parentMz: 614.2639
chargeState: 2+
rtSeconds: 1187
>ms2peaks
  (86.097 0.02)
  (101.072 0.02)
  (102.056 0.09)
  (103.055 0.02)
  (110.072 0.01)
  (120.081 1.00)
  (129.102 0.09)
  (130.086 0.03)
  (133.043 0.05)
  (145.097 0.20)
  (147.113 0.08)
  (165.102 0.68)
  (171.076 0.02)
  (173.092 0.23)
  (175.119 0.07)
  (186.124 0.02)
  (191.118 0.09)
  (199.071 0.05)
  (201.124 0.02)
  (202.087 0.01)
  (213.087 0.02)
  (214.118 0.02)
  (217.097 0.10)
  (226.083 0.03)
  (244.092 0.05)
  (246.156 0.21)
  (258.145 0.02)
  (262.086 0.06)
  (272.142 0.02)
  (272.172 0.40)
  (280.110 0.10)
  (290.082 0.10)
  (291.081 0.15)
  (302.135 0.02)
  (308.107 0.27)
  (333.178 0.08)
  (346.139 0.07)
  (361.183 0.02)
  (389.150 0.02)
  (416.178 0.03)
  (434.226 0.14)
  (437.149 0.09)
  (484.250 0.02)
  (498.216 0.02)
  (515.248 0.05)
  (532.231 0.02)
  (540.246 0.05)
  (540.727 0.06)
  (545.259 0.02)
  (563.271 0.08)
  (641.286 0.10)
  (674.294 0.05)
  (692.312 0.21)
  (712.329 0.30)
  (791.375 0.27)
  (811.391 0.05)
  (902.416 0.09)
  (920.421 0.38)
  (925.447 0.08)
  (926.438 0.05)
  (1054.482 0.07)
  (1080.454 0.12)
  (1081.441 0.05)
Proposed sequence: FC(+57.02)EVEETGEK - 99%
Modifications: carbamidomethylation on C2 | Elemental formula: C51H78N12O21S | Theoretical neutral mass: 1226.5125 Da | Mass error: +0.6 ppm | Source protein: Homoserine O-acetyltransferase (metAA, A1BAL9) | Position in protein: 92-101 | Species: Paracoccus denitrificans | Precursor neutral mass: 1226.513 Da | Order taken from the database: G8-E9
Peak identities: imm E (102.056), imm F (120.081), y1-H2O (129.102), y1-NH3 (130.086), imm C(cam) (133.043), y1 (147.113), y2-H2O (258.145), int(C(+57.02)E-CO) (262.086), a2 (280.110), int(C(+57.02)E) (290.082), b2 (308.107), y3 (333.178), int(C(+57.02)EV) (389.150), y4 (434.226), b3 (437.149), y9++ (540.727), y5-H2O (545.259), y5 (563.271), y6-H2O (674.294), y6 (692.312), y7 (791.375), y8-H2O (902.416), y8 (920.421), y9 (1080.454)

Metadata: Species: Paracoccus denitrificans PD1222. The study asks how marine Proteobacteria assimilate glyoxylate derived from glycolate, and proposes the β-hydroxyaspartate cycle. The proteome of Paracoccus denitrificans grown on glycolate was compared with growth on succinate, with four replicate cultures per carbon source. Sample details: strain: PD1222; material: cells; time: mid-exponential phase; extract: SDS lysate, tryptic peptides (SP3). The digesting enzyme was trypsin. The instrument was Q Exactive.